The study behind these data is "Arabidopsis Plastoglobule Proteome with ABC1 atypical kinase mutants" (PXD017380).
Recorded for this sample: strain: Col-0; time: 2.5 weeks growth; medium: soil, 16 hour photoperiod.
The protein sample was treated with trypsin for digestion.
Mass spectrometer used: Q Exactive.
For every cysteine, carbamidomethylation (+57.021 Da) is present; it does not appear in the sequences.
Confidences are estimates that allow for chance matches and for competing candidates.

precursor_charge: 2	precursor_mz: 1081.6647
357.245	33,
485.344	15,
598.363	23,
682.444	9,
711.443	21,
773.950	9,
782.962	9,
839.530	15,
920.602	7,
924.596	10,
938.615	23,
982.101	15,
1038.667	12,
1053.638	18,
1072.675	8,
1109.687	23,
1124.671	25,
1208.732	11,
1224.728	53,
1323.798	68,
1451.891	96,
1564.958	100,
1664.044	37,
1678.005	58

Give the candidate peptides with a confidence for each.
AKDLAVLKVDAPETLLKPIK
Probability: 99%

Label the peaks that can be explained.
357.245 (y3) | 485.344 (y4) | 1038.667 (y9) | 1109.687 (y10) | 1224.728 (y11) | 1323.798 (y12) | 1451.891 (y13) | 1564.958 (y14) | 1664.044 (y15) | 924.596 (y17^2) | 982.101 (y18^2) | 598.363 (b6) | 711.443 (b7) | 839.530 (b8) | 938.615 (b9) | 1053.638 (b10) | 1124.671 (b11) | 782.962 (b15^2) | 1678.005 (b16) | 920.602 (b9-18) | 773.950 (b15-18^2) | 1072.675 (prec-18^2)

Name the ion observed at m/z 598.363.
At m/z 598.363 the ion is b6, which denotes the first 6 residues (AKDLAV), charge 1+.

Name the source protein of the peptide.
Protease Do-like 8, chloroplastic (DEGP8, Q9LU10), residues 212 to 231; number of other genes with the same peptide: 1.

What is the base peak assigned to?
m/z 1564.958 is identified as y14, representing the last 14 residues (LKVDAPETLLKPIK), charge 1+.

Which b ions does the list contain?
b6, b7, b8, b9, b10, b11, b15 and b16.